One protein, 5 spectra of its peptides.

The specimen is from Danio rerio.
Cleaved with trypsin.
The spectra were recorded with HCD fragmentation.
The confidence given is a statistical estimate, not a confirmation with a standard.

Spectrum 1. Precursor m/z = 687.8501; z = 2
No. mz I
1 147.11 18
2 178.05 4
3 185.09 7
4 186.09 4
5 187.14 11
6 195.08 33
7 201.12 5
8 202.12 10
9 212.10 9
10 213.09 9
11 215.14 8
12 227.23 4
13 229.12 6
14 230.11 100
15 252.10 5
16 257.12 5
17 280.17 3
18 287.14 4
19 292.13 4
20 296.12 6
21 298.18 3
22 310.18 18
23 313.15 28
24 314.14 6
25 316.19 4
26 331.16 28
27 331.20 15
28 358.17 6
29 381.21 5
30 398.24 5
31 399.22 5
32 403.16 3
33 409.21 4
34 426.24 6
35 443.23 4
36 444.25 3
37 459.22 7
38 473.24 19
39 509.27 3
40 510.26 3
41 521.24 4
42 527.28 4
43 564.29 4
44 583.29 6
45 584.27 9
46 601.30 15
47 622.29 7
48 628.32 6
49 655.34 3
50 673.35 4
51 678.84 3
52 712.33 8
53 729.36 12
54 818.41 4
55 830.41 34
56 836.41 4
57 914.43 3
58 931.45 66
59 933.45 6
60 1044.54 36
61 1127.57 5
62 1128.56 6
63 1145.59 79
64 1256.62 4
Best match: TQTLTTQQYYK
How sure: 99%
Annotated peaks: 147.11 = y1, 187.14 = internal-TL-CO, 202.12 = a2, 212.10 = b2-H2O, 213.09 = b2-NH3, 215.14 = internal-TL, 230.11 = b2, 257.12 = internal-QQ, 292.13 = internal-QY, 298.18 = internal-TLT-H2O, 310.18 = y2, 313.15 = b3-H2O, 314.14 = b3-NH3, 316.19 = internal-TLT, 331.16 = b3, 358.17 = internal-TQQ, 426.24 = b4-H2O, 444.25 = b4, 459.22 = internal-TTQQ, 473.24 = y3, 521.24 = internal-TQQY, 527.28 = b5-H2O, 564.29 = y9-H2O++, 583.29 = y4-H2O, 584.27 = y4-NH3, 601.30 = y4, 678.84 = precursor-H2O++, 712.33 = y5-NH3, 729.36 = y5, 830.41 = y6, 914.43 = y7-NH3, 931.45 = y7, 1044.54 = y8, 1127.57 = y9-H2O, 1128.56 = y9-NH3, 1145.59 = y9, 1256.62 = y10-NH3

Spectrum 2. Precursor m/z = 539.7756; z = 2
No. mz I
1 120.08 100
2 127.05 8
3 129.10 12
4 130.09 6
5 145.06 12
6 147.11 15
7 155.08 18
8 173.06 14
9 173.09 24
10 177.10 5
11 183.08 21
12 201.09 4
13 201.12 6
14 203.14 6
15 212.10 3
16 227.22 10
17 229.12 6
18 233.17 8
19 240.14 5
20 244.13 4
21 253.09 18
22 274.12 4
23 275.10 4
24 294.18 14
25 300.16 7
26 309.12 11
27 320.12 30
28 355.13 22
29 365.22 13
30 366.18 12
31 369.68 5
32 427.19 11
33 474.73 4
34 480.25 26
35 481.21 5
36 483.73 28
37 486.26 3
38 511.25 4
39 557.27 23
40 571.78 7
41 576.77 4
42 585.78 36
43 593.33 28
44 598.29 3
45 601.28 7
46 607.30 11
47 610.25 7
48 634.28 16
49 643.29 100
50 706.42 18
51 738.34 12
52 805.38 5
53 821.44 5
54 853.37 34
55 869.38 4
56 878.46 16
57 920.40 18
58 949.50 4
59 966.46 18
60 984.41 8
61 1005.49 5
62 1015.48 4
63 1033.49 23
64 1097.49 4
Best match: EAGDLLDAFK
How sure: 99%
Annotated peaks: 120.08 = immonium F, 129.10 = y1-H2O, 130.09 = y1-NH3, 147.11 = y1, 173.09 = a2, 183.08 = b2-H2O, 201.09 = b2, 294.18 = y2, 300.16 = internal-LDA, 355.13 = b4-H2O, 365.22 = y3, 480.25 = y4, 593.33 = y5, 706.42 = y6, 821.44 = y7, 878.46 = y8, 949.50 = y9

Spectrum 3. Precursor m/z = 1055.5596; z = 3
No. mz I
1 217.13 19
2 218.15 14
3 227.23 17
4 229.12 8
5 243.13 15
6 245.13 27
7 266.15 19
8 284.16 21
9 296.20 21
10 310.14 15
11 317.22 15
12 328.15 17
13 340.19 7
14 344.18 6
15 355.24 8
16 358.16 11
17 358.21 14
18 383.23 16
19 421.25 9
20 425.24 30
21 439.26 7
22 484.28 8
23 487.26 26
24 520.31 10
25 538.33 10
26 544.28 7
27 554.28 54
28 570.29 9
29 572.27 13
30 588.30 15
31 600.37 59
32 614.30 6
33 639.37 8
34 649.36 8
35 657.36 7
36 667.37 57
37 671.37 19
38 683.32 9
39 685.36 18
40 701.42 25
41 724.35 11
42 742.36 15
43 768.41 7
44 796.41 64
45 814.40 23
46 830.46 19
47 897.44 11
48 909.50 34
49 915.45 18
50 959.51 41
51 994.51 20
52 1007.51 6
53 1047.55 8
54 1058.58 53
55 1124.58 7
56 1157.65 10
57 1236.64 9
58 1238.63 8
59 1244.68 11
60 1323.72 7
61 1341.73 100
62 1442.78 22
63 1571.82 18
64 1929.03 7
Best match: EIPVVEEIPTEPFIETPSVVEETPSVVAK
How sure: 99%
Annotated peaks: 217.13 = internal-PF-CO, 218.15 = y2, 229.12 = internal-VE, 243.13 = b2, 245.13 = internal-PF, 266.15 = internal-PSV-H2O, 284.16 = internal-PSV, 296.20 = internal-PVV, 310.14 = internal-PTE-H2O, 317.22 = y3, 328.15 = internal-PTE, 340.19 = b3, 344.18 = internal-IET, 358.16 = internal-VEE, 358.21 = internal-PFI, 383.23 = internal-PSVV, 421.25 = b4-H2O, 425.24 = internal-PVVE, 439.26 = b4, 487.26 = internal-EPFI, 520.31 = b5-H2O, 538.33 = b5, 554.28 = internal-PVVEE, 572.27 = internal-PTEPF, 588.30 = internal-PFIET, 600.37 = y6, 639.37 = a6, 649.36 = b6-H2O, 667.37 = b6, 671.37 = y13++, 685.36 = internal-PTEPFI, 701.42 = y7, 796.41 = b7, 830.46 = y8, 909.50 = b8, 959.51 = y9, 1058.58 = y10, 1157.65 = y11, 1236.64 = b11, 1244.68 = y12, 1323.72 = y13-H2O, 1341.73 = y13, 1442.78 = y14, 1571.82 = y15, 1929.03 = y18

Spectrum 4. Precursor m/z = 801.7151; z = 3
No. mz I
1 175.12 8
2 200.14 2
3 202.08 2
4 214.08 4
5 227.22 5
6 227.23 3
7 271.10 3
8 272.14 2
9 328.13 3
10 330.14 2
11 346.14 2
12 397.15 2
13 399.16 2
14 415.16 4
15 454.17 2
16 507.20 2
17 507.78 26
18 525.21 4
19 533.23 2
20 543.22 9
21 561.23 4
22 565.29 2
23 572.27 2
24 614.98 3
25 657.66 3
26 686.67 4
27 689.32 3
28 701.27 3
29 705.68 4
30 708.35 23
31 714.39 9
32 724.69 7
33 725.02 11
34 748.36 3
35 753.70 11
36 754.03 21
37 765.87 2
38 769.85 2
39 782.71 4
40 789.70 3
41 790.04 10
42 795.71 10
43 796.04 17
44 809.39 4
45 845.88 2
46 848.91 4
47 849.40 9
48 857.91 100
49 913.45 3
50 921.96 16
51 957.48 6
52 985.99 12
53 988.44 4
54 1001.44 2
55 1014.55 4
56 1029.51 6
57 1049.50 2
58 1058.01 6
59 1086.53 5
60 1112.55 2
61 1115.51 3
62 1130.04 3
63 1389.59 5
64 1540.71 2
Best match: GSSGGSGAKPSDSAQDSGRPNTLNR
How sure: 99%
Annotated peaks: 175.12 = y1, 200.14 = internal-AK, 202.08 = internal-SGG, 214.08 = b3-H2O, 271.10 = b4-H2O, 272.14 = y2-NH3, 328.13 = b5-H2O, 346.14 = b5, 415.16 = b6-H2O, 507.78 = y9++, 533.23 = a8, 543.22 = b8-H2O, 561.23 = b8, 565.29 = y10++, 689.32 = b9, 708.35 = y13++, 714.39 = y6, 724.69 = y22+++, 725.02 = y22+++ isotope, 753.70 = y23+++, 754.03 = y23+++ isotope, 765.87 = y14++, 782.71 = y24+++, 795.71 = precursor-H2O+++, 796.04 = precursor-NH3+++, 809.39 = y15++, 848.91 = y16-H2O++, 849.40 = y16-NH3++, 857.91 = y16++, 913.45 = y17-NH3++, 921.96 = y17++, 957.48 = y18++, 985.99 = y19++, 988.44 = b12, 1014.55 = y9, 1029.51 = y20++, 1049.50 = y21-NH3++, 1058.01 = y21++, 1086.53 = y22++, 1112.55 = y10-NH3, 1130.04 = y23++, 1389.59 = b16

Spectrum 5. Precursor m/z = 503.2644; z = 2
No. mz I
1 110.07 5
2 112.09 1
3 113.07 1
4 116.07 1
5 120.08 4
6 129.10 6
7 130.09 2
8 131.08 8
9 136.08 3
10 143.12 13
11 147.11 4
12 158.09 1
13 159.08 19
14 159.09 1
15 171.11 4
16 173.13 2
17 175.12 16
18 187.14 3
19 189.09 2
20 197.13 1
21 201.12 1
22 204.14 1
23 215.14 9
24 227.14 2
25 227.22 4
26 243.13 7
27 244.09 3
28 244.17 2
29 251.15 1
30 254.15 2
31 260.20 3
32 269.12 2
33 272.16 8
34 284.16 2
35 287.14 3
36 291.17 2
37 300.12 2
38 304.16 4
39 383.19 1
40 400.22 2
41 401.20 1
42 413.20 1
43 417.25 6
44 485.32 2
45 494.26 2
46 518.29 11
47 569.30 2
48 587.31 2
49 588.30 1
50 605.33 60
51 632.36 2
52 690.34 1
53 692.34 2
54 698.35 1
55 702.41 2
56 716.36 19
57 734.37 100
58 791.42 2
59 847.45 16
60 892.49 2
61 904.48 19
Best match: TGIESTLER
How sure: 99%
Annotated peaks: 112.09 = immonium R-NH3, 131.08 = a2, 143.12 = internal-GI-CO, 158.09 = y1-NH3, 159.08 = b2, 171.11 = internal-GI, 175.12 = y1, 187.14 = internal-TL-CO, 189.09 = internal-ST, 197.13 = internal-TL-H2O, 215.14 = internal-TL, 243.13 = internal-IE, 244.17 = a3, 254.15 = b3-H2O, 272.16 = b3, 287.14 = y2-NH3, 304.16 = y2, 383.19 = b4-H2O, 400.22 = y3-NH3, 401.20 = b4, 417.25 = y3, 494.26 = precursor-H2O++, 518.29 = y4, 587.31 = y5-H2O, 588.30 = y5-NH3, 605.33 = y5, 716.36 = y6-H2O, 734.37 = y6, 847.45 = y7, 904.48 = y8

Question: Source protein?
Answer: Eukaryotic translation initiation factor 4 gamma 1-like isoform X1 (eif4g1b, A0AC58HE06).